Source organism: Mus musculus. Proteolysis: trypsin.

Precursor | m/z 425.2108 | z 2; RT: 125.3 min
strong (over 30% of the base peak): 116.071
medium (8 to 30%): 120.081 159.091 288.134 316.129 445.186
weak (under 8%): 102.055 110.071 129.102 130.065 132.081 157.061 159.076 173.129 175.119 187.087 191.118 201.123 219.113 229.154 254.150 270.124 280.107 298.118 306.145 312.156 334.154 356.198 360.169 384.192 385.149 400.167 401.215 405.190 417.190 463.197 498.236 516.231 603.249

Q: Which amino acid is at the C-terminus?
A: Proline, written P.

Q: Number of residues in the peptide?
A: Peptide length = 7 residues.

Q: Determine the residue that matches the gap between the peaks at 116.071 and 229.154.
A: Taking the difference yields 113.083, in agreement with leucine or isoleucine (L/I), residue mass 113.084.

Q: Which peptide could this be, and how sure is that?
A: EWFASLP (prob. 0.90)

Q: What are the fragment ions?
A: y1 116.071 | y2 229.154 | b2 316.129 | b3 463.197 | b2-H2O 298.118 | b3-H2O 445.186 | b4-H2O 516.231 | b5-H2O 603.249 | a1 102.055 | a2 288.134 | int AS 159.076 | int SL-CO 173.129 | int FA-CO 191.118 | int SL 201.123 | int FA 219.113 | int FAS 306.145 | int WF 334.154 | int WFA 405.190 | imm. F 120.081 | imm. W 159.091